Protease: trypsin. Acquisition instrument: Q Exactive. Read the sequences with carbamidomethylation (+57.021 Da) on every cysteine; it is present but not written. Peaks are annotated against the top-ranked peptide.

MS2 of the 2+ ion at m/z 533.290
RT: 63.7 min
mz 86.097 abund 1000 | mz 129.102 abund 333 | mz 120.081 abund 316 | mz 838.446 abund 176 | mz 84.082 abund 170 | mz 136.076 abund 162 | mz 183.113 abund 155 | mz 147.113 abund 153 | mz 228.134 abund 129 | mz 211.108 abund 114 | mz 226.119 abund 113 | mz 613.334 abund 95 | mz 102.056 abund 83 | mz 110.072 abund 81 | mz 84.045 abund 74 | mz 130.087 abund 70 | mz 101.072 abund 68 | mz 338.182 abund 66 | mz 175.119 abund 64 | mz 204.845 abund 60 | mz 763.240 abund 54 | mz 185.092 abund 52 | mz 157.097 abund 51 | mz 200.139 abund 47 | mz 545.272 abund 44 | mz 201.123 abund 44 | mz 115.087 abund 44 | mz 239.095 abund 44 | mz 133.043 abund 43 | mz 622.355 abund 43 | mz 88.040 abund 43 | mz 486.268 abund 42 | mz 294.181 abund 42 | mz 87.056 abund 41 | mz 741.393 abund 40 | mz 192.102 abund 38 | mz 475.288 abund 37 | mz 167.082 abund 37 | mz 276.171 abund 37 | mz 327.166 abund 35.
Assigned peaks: 86.097 is immonium L/I, 129.102 is y1-H2O+, 120.081 is immonium F, 838.446 is y7+, 84.082 is immonium K-NH3, 147.113 is y1+, 228.134 is b2+, 211.108 is b2-NH3+, 226.119 is int. PQ, 613.334 is y5+, 84.045 is immonium Q-NH3, 130.087 is y1-NH3+, 101.072 is immonium Q, 200.139 is a2+, 545.272 is int. PQTAF, 294.181 is y2+, 87.056 is immonium N, 741.393 is y6+, 276.171 is y2-H2O+, 327.166 is int. PQT
Plausible peptides:
1. LNPQTAFFK (near certain)
PTMs: none
Molecular formula: C51H76N12O13
Share of listed intensity explained: 71%
Backbone bonds with an ion: 5 of 8
Measured neutral mass: 1064.565 Da